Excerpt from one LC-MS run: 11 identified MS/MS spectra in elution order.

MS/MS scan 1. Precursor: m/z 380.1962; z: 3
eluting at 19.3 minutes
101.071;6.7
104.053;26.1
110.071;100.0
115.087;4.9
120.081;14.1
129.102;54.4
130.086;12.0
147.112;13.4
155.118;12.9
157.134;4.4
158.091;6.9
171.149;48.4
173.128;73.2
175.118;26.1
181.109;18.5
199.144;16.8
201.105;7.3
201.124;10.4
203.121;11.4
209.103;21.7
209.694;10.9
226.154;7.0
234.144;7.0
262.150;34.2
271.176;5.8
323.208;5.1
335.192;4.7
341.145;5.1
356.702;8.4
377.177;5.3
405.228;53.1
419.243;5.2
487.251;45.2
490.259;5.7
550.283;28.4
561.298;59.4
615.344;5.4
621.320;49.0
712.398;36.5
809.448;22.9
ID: IKFEGNDTSK
Reliability: probable
Peak assignments: 129.102 [y1-H2O+]; 120.081 [immonium F]; 147.112 [y1+]; 130.086 [y1-NH3+]; 234.144 [y2+]; 335.192 [y3+]
Apparently also in the isolation window: VVMPPKPNEK [z=3] - 199.144 [b2+]; 487.251 [y4+]; 615.344 [y5+]; 712.398 [y6+]; 809.448 [y7+]

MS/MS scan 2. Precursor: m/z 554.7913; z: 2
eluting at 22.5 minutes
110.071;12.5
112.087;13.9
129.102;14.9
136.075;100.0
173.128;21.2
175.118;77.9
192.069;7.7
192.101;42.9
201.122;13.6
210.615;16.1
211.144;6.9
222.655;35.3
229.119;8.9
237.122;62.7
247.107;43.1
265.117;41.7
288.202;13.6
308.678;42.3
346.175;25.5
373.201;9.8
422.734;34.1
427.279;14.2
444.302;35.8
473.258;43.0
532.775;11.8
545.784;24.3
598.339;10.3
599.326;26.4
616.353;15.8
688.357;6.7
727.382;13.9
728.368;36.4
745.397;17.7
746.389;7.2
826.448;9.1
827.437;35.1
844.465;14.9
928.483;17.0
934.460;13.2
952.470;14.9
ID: YTVEGDLRR
Reliability: confident
Peak assignments: 136.075 [immonium Y]; 175.118 [y1+]; 237.122 [a2+]; 247.107 [b2-H2O+]; 473.258 [y8++]; 308.678 [y5++]; 265.117 [b2+]; 728.368 [y6-NH3+]; 444.302 [y3+]; 827.437 [y7-NH3+]; 422.734 [y7++]; 599.326 [y5-NH3+]; 346.175 [b3-H2O+]; 545.784 [precursor-H2O++]; 173.128 [int(TV-CO)]; 745.397 [y6+]; 928.483 [y8-NH3+]; 616.353 [y5+]; 844.465 [y7+]; 427.279 [y3-NH3+]; 112.087 [immonium R-NH3]; 727.382 [y6-H2O+]; 201.122 [int(TV)]; 934.460 [b8+]; 598.339 [y5-H2O+]; 373.201 [y6++]; 826.448 [y7-H2O+]; 229.119 [int(VE)]

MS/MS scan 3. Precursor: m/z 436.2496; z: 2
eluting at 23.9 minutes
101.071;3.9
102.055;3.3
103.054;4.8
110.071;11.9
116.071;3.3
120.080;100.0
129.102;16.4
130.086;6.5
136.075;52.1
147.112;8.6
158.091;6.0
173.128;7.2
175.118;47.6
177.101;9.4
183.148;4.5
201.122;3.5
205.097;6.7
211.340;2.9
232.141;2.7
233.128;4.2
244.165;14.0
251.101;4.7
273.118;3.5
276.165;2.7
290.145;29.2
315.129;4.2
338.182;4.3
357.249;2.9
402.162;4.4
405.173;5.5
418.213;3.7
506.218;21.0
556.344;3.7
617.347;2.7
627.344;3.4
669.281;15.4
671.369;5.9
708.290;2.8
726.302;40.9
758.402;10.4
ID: LSDAQLPK
Reliability: probable
Peak assignments: 129.102 [y1-H2O+]; 244.165 [y2+]; 758.402 [y7+]; 147.112 [y1+]; 173.128 [a2+]; 130.086 [y1-NH3+]; 671.369 [y6+]; 101.071 [immonium Q]; 556.344 [y5+]; 201.122 [b2+]; 357.249 [y3+]

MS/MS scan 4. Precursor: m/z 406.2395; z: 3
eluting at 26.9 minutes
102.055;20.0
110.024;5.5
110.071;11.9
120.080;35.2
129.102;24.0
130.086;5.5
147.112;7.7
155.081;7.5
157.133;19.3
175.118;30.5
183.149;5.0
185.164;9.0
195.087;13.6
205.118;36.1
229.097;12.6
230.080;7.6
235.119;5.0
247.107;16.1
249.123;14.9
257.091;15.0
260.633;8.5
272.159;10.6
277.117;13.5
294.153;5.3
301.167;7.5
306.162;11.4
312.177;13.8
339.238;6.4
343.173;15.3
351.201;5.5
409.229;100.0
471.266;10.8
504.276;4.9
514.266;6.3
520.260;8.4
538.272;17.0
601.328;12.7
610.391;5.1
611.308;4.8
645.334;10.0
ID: AIGHVEPIKPGV
Reliability: probable
Peak assignments: 409.229 [b8++]; 102.055 [immonium E]; 157.133 [a2+]; 110.071 [immonium H]; 272.159 [y3+]; 339.238 [int(PIK)]; 610.391 [y6+]

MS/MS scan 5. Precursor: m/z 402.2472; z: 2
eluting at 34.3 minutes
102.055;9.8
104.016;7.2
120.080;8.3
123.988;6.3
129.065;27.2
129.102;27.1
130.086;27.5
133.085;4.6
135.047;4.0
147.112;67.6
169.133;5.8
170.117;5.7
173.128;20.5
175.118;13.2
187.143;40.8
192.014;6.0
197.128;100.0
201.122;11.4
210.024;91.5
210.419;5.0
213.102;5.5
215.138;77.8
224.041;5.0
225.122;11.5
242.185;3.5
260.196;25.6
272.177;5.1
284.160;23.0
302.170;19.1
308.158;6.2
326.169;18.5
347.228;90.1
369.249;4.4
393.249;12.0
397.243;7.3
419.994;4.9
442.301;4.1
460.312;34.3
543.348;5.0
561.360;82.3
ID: EITLSIK
Reliability: probable
Peak assignments: 347.228 [y3+]; 561.360 [y5+]; 215.138 [a2+]; 147.112 [y1+]; 460.312 [y4+]; 130.086 [y1-NH3+]; 129.102 [y1-H2O+]; 260.196 [y2+]; 284.160 [int(TLS-H2O)]; 173.128 [int(LS-CO)]; 302.170 [int(TLS)]; 326.169 [b3-H2O+]; 225.122 [b2-H2O+]; 201.122 [int(LS)]; 102.055 [a1+]; 272.177 [y5-H2O++]; 543.348 [y5-H2O+]; 442.301 [y4-H2O+]; 242.185 [y2-H2O+]

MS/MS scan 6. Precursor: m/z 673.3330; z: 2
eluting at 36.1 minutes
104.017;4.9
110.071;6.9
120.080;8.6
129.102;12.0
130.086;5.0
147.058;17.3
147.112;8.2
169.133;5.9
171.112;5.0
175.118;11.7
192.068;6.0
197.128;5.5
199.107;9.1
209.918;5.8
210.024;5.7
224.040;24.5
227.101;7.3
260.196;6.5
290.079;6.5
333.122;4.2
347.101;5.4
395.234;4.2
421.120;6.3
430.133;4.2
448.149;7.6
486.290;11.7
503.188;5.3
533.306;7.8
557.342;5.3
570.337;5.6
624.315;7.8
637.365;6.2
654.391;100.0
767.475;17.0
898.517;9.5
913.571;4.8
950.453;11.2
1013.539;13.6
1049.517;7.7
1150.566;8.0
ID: TGC[+71.0371]DMLPPTIAR
Reliability: probable
Peak assignments: 654.391 [y6+]; 767.475 [y7+]; 1013.539 [y9+]; 175.118 [y1+]; 898.517 [y8+]; 199.107 [int(PT)]; 448.149 [b4+]; 290.079 [int(C[+71.0371]D)]; 421.120 [int(C[+71.0371]DM)]; 637.365 [y6-NH3+]; 347.101 [int(GC[+71.0371]D)]; 557.342 [y5+]; 171.112 [int(PT-CO)]; 333.122 [b3+]; 430.133 [b4-H2O+]

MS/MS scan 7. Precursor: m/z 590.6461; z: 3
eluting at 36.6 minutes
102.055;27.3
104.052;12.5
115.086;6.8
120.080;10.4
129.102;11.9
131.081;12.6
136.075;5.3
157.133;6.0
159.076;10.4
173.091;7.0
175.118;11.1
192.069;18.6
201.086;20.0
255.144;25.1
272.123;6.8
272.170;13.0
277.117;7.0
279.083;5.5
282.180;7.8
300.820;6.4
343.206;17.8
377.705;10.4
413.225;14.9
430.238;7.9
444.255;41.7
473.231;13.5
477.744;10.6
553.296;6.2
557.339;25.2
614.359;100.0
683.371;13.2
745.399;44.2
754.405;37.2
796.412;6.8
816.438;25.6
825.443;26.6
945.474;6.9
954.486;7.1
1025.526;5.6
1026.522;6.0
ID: SADKAPLAAEAMGITAPR
Reliability: confident
Peak assignments: 614.359 [y6+]; 745.399 [y7+]; 444.255 [y4+]; 754.405 [b8+]; 102.055 [immonium E]; 825.443 [b9+]; 816.438 [y8+]; 557.339 [y5+]; 255.144 [y2-NH3+]; 201.086 [int(AE)]; 343.206 [y3+]; 413.225 [b9++]; 473.231 [b5+]; 683.371 [b7+]; 272.170 [y2+]; 131.081 [a2+]; 104.052 [immonium M]; 175.118 [y1+]; 477.744 [b10++]; 377.705 [b8++]; 159.076 [b2+]; 282.180 [int(APL)]; 954.486 [b10+]; 173.091 [int(TA)]; 945.474 [y9+]; 272.123 [int(AAE)]; 553.296 [int(PLAAEA)]; 1026.522 [b11+ 13C]; 1025.526 [b11+]

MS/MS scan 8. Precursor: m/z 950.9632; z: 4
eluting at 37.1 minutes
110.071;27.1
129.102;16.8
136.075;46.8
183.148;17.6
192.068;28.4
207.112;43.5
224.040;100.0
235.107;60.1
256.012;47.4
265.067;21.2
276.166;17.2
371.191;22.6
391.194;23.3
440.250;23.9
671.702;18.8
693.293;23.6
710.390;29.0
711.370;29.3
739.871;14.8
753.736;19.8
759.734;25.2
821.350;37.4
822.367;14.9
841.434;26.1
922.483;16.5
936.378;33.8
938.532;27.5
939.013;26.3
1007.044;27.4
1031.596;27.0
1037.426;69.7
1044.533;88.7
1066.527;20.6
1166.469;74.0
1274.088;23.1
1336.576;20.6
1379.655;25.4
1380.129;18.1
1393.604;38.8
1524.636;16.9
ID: AYVGVDPVKDPIPVRPTAHYTMGGIETDQNC[+71.0371]ETR
Reliability: probable
Peak assignments: 1044.533 [b10+]; 1166.469 [y9+]; 1037.426 [y8+]; 235.107 [b2+]; 136.075 [immonium Y]; 207.112 [a2+]; 1393.604 [y12+]; 821.350 [y6+]; 936.378 [y7+]; 1007.044 [b19++]; 110.071 [immonium H]; 841.434 [b24+++]; 759.734 [b21+++]; 440.250 [int(DPVK)]; 693.293 [y5+]; 391.194 [b4+]; 1274.088 [y22++]; 371.191 [int(VGVD)]; 1336.576 [y11+]; 671.702 [b19+++]; 276.166 [y2+]; 1524.636 [y13+]

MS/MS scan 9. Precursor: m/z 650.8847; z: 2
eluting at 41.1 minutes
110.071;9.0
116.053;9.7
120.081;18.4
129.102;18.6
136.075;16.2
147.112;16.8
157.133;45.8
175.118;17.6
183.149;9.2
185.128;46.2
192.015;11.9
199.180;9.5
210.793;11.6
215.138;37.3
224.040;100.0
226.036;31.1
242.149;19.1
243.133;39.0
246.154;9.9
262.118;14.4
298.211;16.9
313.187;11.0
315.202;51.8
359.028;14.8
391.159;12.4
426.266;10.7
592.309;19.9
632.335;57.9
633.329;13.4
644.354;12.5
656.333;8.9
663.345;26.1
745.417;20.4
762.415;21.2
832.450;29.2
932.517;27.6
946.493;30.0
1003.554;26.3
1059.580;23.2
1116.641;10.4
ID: AIIAGLVAGGYPAK
Reliability: confident
Peak assignments: 315.202 [y3+]; 185.128 [b2+]; 157.133 [a2+]; 932.517 [y10+]; 1003.554 [y11+]; 663.345 [y7+]; 762.415 [y8+]; 592.309 [y6+]; 242.149 [int(IAG)]; 129.102 [y1-H2O+]; 298.211 [b3+]; 147.112 [y1+]; 136.075 [immonium Y]; 426.266 [b5+]; 1116.641 [y12+]
Apparently also in the isolation window: LELNSIGSLEAR [z=2] - 175.118 [y1+]; 243.133 [b2+]; 246.154 [y2+]; 632.335 [y6+]; 745.417 [y7+]; 832.450 [y8+]; 946.493 [y9+]; 1059.580 [y10+]

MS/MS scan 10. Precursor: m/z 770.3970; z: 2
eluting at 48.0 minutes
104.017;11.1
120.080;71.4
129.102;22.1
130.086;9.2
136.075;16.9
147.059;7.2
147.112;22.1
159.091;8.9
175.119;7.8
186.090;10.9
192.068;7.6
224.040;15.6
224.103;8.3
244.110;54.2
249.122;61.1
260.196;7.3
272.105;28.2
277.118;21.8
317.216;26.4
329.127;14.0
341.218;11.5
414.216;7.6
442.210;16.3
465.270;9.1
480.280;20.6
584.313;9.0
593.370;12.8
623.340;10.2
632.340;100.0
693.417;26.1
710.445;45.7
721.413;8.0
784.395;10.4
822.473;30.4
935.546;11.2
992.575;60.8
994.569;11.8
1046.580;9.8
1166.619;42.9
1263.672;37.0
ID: FEPC[+71.0371]GLTQLYGLK
Reliability: probable
Peak assignments: 632.340 [y11++]; 120.080 [immonium F]; 249.122 [a2+]; 992.575 [y9+]; 244.110 [int(PC[+71.0371]-CO)]; 1166.619 [y10+]; 1263.672 [y11+]; 822.473 [y7+]; 272.105 [int(PC[+71.0371])]; 317.216 [y3+]; 147.112 [y1+]; 129.102 [y1-H2O+]; 277.118 [b2+]; 480.280 [y4+]; 136.075 [immonium Y]; 442.210 [int(PC[+71.0371]GL)]; 329.127 [int(PC[+71.0371]G)]; 593.370 [y5+]; 935.546 [y8+]; 623.340 [y11-H2O++]; 130.086 [y1-NH3+]; 721.413 [y6+]; 260.196 [y2+]

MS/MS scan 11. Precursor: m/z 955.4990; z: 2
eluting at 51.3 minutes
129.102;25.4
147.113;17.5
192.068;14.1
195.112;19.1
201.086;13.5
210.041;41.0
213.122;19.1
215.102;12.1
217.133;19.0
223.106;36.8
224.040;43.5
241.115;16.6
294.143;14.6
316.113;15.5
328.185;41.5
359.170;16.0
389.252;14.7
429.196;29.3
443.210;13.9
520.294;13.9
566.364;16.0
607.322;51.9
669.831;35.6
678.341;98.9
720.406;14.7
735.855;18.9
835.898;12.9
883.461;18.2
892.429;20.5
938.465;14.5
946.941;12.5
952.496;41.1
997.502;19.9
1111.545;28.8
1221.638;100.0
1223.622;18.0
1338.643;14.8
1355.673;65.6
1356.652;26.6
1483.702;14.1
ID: VDIVDFPATPVAMIEHR
Reliability: probable
Peak assignments: 1221.638 [y11+]; 328.185 [b3+]; 952.496 [y8+]; 215.102 [b2+]

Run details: Protease used: trypsin. The instrument in this experiment was Q Exactive HF.